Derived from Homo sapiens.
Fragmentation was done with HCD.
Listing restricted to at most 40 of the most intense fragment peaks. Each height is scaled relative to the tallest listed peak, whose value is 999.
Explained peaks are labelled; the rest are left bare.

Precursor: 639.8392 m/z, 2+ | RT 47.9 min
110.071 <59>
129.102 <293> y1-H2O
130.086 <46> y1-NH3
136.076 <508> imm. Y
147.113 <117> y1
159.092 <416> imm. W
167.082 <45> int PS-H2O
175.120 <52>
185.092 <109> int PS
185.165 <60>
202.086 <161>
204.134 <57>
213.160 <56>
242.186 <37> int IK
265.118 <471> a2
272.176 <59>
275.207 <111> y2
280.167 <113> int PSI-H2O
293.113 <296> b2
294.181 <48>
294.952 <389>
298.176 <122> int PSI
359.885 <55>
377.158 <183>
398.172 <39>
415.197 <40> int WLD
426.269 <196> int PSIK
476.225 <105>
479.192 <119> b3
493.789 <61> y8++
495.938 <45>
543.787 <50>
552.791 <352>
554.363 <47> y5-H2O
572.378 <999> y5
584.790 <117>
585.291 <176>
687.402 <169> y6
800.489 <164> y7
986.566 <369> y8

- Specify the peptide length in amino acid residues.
  10 amino acid residues.

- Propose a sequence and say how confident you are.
  YEWLDPSIKK
Certainty: high
Other contenders: -

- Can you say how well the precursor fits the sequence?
  By calculation the m/z is 639.8401, which means an error of -1.4 ppm.

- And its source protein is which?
  Cell division cycle 5-like protein (CDC5L, Q99459), residues 51 to 60.

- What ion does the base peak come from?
  You are looking at y5 at m/z 572.378, which corresponds to the last 5 residues (PSIKK), charge 1+.

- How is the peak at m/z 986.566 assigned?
  That peak, m/z 986.566, is y8: the last 8 residues (WLDPSIKK), charge 1+.